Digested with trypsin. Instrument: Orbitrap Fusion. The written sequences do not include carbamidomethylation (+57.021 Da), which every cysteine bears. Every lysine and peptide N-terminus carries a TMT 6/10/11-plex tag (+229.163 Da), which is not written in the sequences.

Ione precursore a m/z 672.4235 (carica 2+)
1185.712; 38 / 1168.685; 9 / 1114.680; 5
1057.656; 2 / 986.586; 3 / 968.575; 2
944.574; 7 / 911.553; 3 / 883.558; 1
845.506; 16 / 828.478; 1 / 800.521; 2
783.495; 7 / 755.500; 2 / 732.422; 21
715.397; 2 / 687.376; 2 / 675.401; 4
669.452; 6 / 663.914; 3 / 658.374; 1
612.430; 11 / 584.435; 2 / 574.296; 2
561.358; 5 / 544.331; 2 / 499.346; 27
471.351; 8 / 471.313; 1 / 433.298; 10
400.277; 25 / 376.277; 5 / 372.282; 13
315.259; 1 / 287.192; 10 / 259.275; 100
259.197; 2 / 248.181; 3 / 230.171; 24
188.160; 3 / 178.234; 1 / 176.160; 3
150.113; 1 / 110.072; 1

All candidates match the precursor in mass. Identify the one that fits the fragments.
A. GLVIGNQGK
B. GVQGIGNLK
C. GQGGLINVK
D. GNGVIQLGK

Answer: A, GLVIGNQGK. b and y ions matched to peaks: 16 for A, 4 for B, 4 for C and 6 for D.

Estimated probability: 0.99
Peak identities:
b_3: 499.346
b_2: 400.277
whole tag: 230.171
y_5: 732.422
y_6: 845.506
a_2: 372.282
b_4: 612.430
b_1: 287.192
y_2: 433.298
a_3: 471.351
b_6: 783.495
y_7: 944.574
b_5: 669.452
y_1: 376.277
y_3: 561.358
y_4: 675.401
b_7: 911.553
precursor-NH3²⁺: 663.914
a_4: 584.435
y_8: 1057.656
a_1: 259.197
y_5-NH3: 715.397
y_3-NH3: 544.331
a_6: 755.500
b_8: 968.575
a_7: 883.558
y_6-NH3: 828.478
y_4-NH3: 658.374